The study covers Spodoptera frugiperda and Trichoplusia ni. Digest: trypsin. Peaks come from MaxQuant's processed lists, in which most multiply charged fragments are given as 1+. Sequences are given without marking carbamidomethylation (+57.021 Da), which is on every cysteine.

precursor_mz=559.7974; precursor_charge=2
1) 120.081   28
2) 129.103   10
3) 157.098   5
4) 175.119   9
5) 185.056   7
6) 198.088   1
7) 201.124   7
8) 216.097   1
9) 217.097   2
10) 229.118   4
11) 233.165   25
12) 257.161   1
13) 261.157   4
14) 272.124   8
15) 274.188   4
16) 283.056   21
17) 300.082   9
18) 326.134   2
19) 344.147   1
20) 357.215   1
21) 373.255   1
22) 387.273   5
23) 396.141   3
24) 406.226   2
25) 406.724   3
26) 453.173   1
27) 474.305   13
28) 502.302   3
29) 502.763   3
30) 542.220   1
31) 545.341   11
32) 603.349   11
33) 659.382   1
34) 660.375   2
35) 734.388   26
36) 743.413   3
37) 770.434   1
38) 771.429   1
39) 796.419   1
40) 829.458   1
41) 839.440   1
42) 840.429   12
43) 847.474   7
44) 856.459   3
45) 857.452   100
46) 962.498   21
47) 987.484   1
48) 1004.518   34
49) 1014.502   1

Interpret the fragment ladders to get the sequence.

A neutral mass of 1117.580 Da follows from the precursor at m/z 559.7974 with charge 2+.

The y series is read from the C-terminus and starts from water plus a proton (19.018):
y1 175.119: +156.101 = R
y2 274.188: +99.069 = V
y3 373.255: +99.067 = V
y4 502.302: +129.047 = E
y5 603.349: +101.047 = T
y6 734.388: +131.039 = M
y7 847.474: +113.086 = L/I
y8 962.498: +115.024 = D
MH+ minus the last y ion: 156.09 = a gap, perhaps R, or G + V

Starting from a proton (1.007), the b series reads from the N-terminus:
b? 157.098: +156.091 = a gap, perhaps R, or G + V
b? 272.124: +115.026 = D

That gives [156.091]DLMTEVVR; these steps do not settle the rest. L is written for L/I.

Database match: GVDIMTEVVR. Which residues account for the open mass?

156.091: GV, 156.090 by calculation
Whole peptide: calculated 1117.580 Da, measured 1117.580.

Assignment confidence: firm
Peaks accounted for:
734.39  y6+
962.50  y8+
603.35  y5+
129.10  a2+
175.12  y1+
272.12  b3+
847.47  y7+
157.10  b2+
274.19  y2+
502.30  y4+
257.16  y2-NH3+
829.46  y7-H2O+
373.26  y3+